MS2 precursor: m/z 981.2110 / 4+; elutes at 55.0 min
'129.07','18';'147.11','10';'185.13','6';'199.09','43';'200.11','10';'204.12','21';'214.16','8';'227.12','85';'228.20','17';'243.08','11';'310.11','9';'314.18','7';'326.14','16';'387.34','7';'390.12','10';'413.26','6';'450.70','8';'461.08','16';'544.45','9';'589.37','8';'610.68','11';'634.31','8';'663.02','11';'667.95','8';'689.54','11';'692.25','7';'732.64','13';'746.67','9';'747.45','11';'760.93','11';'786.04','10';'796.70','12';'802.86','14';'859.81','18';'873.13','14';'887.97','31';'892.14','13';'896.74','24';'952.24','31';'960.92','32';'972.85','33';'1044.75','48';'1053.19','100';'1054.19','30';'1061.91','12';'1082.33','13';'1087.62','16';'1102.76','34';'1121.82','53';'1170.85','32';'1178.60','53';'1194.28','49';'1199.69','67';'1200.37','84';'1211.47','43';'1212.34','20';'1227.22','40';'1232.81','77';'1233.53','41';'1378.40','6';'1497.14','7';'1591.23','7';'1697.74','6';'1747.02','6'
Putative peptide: LLVSM(+15.99)CQGNRDENQNVNAQQAEQDAQRLYQAGEGK [99%]
Chemical formula: C158H257N53O60S2
Precursor mass error: +0.5 ppm
Backbone bonds with an ion: 19 of 34
From protein: Annexin (anxa7.L, Q6DCF9)
Location: 354-388
Precursor neutral mass: 3920.815 Da
Order not shown by the fragments: C6-Q7, G8-D11, E12-Q14, N17-A18, Q20-A21, Q23-D24, A25-Y29, G32-E33
Labelled peaks: 147.11: y1+, 204.12: y2+, 390.12: y4+, 461.08: y5+, 589.37: y6+, 610.68: y11++, 732.64: y13++, 796.70: y14++, 896.74: y16++, 960.92: y17++, 1053.19: y19++, 1102.76: y20++, 1044.75: y28+++, 1121.82: y30+++, 1170.85: y31+++, 1199.69: y32+++, 1232.81: y33+++, 227.12: b2+, 326.14: b3+, 413.26: b4+, 1233.53: b11+, 802.86: b14++, 859.81: b15++, 1178.60: b31+++, 129.07: y1-H2O+, 199.09: a2+

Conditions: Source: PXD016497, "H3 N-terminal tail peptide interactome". This sample is of Xenopus laevis origin. The study asks why the histone variant H3.3, and in particular its serine 31, is required for Xenopus gastrulation. Biotinylated H3.3 N-terminal tail peptides (wild type, S31A, phospho-mimic S31D) were used as baits in pull-downs from interphase or mitotic Xenopus egg extracts to identify proteins attracted or repelled by the S31 change. Sample conditions: material: egg extract; extract: biotinylated H3.3 N-terminal tail peptide pull-down, streptavidin beads. Cleavage enzyme: trypsin. For these measurements the instrument was Orbitrap Fusion and fragmentation was done by HCD. MS2 resolution: low (0.5 m/z tolerance).